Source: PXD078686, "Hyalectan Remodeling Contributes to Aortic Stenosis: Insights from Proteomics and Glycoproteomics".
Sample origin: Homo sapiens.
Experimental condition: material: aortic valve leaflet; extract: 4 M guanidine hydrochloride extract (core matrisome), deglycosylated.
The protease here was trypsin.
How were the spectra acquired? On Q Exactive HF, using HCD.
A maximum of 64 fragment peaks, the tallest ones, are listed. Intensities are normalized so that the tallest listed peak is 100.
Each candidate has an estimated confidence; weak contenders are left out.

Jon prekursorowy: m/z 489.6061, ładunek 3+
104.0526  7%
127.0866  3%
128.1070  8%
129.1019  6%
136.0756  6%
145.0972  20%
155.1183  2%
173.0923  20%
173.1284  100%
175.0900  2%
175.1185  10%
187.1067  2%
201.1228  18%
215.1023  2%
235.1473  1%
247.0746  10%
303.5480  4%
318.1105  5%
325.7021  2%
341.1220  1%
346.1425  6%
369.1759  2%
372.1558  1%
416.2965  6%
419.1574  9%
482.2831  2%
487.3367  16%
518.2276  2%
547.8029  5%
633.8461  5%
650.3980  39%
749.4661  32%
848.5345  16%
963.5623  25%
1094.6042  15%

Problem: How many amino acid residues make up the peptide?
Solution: Residue count: 13.

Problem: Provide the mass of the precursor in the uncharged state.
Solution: That works out to 1465.796 Da: (m/z − 1.00728) × 3.

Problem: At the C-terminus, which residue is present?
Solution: Residue: arginine (R).

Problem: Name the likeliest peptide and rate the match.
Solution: TVTAMDVVYALKR (99%)

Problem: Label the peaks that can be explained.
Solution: 175.1185 -> y1, 416.2965 -> y3, 487.3367 -> y4, 650.3980 -> y5, 325.7021 -> y5++, 749.4661 -> y6, 848.5345 -> y7, 963.5623 -> y8, 482.2831 -> y8++, 1094.6042 -> y9, 547.8029 -> y9++, 633.8461 -> y11++, 201.1228 -> b2, 173.1284 -> a2, 145.0972 -> int. TA-CO, 173.0923 -> int. TA, 187.1067 -> int. DV-CO, 215.1023 -> int. DV, 247.0746 -> int. MD, 318.1105 -> int. AMD, 346.1425 -> int. MDV, 419.1574 -> int. TAMD, 104.0526 -> immonium M, 136.0756 -> immonium Y

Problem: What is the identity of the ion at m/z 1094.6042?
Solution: m/z 1094.6042 is identified as y9, representing the last 9 residues (MDVVYALKR), charge 1+.